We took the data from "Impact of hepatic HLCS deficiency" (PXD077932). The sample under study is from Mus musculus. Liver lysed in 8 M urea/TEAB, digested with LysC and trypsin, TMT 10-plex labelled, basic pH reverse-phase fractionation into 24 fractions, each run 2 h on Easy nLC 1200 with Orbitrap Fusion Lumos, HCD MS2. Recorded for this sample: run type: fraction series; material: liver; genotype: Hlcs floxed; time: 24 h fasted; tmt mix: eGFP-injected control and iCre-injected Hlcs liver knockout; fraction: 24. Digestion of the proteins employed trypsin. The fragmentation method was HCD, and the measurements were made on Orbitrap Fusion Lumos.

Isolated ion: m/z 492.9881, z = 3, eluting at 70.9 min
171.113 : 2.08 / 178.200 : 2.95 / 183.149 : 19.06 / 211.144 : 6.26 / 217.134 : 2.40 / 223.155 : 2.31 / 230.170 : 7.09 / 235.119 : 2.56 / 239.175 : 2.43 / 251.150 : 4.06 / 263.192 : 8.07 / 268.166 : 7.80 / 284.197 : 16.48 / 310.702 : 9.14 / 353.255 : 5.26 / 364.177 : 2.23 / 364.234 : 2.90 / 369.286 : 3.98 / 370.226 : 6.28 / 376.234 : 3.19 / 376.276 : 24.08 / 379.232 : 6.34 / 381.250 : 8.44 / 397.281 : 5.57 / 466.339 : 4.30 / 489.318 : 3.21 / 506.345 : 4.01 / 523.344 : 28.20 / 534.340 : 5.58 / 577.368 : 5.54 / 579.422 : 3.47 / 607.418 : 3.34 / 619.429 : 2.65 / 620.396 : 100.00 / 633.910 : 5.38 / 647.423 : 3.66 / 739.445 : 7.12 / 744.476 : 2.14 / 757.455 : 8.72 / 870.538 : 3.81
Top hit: LPLGLLLHPFK(tmt) (confidence 99%)
Elemental formula: C71[13C]4H122N15[15N]O14; Calculated monoisotopic mass: 1475.9431 Da; Precursor error: -0.4 ppm; Intensity explained: 84%; Source protein: Protein transport protein Sec24A (Sec24a, Q3U2P1); Protein's organism: Mus musculus; Order taken from the database: L1-P2
Peak assignments: 376.276 [y1], 523.344 [y2], 620.396 [y3], 310.702 [y3++], 757.455 [y4], 379.232 [y4++], 870.538 [y5], 577.368 [y8++], 633.910 [y9++], 211.144 [b2], 381.250 [b4], 607.418 [b6], 739.445 [y4-H2O], 183.149 [a2], 353.255 [a4], 579.422 [a6], 171.113 [internal LG], 223.155 [internal LH-CO], 235.119 [internal HP], 251.150 [internal LH], 268.166 [internal PLG], 284.197 [internal LGL], 364.234 [internal LLH], 397.281 [internal LGLL], 230.170 [intact tag]